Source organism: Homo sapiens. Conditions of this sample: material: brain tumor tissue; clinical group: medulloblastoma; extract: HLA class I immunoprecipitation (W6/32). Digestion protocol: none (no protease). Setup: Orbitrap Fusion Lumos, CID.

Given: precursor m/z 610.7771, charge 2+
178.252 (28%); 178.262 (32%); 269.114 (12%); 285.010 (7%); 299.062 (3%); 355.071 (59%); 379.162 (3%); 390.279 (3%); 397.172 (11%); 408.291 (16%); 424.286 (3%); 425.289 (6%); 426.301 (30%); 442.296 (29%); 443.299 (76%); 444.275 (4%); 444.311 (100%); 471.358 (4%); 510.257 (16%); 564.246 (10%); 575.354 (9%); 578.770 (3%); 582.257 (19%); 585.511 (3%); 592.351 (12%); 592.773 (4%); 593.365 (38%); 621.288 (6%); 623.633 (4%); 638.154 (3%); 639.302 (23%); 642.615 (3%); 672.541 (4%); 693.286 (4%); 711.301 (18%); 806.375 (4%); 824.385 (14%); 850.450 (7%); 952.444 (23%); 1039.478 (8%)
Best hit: ETFGFEIQSY, 99%
Modified residues: none
Molecular formula: C57H77N11O19
Calculated mass: 1219.5397 Da
Matched intensity: 26%
Protein match: Cytohesin-interacting protein (CYTIP, O60759)
Residues: 86-95
Measured neutral mass: 1219.540 Da
Peak annotations: 952.44 (b8); 639.30 (y5); 582.26 (b5); 711.30 (b6); 510.26 (y4); 824.39 (b7); 269.11 (y2); 397.17 (y3); 564.25 (b5-18); 1039.48 (b9); 621.29 (y5-18); 806.38 (b7-18); 693.29 (b6-18); 379.16 (y3-18)